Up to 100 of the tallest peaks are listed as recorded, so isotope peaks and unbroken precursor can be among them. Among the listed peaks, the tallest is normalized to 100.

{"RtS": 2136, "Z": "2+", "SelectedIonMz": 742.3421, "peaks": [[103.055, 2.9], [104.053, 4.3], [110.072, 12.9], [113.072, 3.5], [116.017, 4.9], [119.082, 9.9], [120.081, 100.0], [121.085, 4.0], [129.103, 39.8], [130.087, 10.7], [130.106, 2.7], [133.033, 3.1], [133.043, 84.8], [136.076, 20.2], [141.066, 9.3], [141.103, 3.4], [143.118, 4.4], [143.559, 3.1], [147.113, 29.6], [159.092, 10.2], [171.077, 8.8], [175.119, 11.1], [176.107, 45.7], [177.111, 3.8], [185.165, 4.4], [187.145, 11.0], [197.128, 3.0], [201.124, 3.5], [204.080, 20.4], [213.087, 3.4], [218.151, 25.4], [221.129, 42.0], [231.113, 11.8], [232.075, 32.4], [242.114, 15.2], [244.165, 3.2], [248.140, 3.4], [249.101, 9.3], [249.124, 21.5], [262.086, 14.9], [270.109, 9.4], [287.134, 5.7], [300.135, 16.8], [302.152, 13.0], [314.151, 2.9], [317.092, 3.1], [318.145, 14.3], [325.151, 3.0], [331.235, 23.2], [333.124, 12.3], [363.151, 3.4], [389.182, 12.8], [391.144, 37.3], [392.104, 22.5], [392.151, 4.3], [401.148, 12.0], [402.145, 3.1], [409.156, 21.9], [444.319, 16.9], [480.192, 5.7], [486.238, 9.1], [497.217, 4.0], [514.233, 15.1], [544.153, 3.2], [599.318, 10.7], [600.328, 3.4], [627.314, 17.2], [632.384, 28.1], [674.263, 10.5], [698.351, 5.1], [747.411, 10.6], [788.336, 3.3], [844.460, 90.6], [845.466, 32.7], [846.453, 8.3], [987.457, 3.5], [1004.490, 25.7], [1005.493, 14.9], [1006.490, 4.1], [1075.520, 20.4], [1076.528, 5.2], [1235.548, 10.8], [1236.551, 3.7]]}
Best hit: FTC[+57.0215]AC[+57.0215]PDGMLLAK (very strong)
Chemical formula: C63H102N16O19S3 | Error: +1.8 ppm | Intensity explained: 73% | Bonds covered: 10 of 12 | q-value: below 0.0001 | From protein: Low-density lipoprotein receptor (Ldlr, P35951) | Species: Mus musculus | Order not shown by the fragments: F1-T2, G8-M9
Peak identities:
m/z 120.081: imm F
m/z 844.460: y8
m/z 133.043: imm C(cam)
m/z 221.129: a2
m/z 129.103: y1-H2O
m/z 391.144: b3-H2O
m/z 845.466: y8 isotope
m/z 232.075: C[+57.0215]A internal
m/z 147.113: y1
m/z 632.384: y6
m/z 1004.490: y9
m/z 218.151: y2
m/z 331.235: y3
m/z 392.104: C[+57.0215]AC[+57.0215] internal
m/z 409.156: b3
m/z 249.124: b2
m/z 1075.520: y10
m/z 204.080: C[+57.0215]A-CO internal
m/z 627.314: PDGMLL internal
m/z 444.319: y4
m/z 514.233: PDGML internal
m/z 262.086: TC[+57.0215] internal
m/z 1005.493: y9 isotope
m/z 302.152: GML internal
m/z 333.124: TC[+57.0215]A internal
m/z 401.148: PDGM internal
m/z 231.113: b2-H2O
m/z 1235.548: y11
m/z 130.087: y1-NH3
m/z 747.411: y7
m/z 270.109: PDG internal
m/z 480.192: b4
m/z 1076.528: y10 isotope
m/z 392.151: b3-H2O isotope
m/z 104.053: imm M
m/z 1006.490: y9 2nd isotope
m/z 121.085: imm F isotope
m/z 1236.551: y11 isotope
m/z 987.457: y9-NH3
m/z 201.124: y2-NH3
m/z 213.087: PD internal
m/z 130.106: y1-H2O isotope

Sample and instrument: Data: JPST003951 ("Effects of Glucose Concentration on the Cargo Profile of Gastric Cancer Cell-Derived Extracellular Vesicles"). The specimen is from Mus musculus. The sample: strain: GAN-KP gastric cancer cells; material: extracellular vesicles from conditioned medium. Peptides were produced with trypsin as the protease. Spectra from Q Exactive.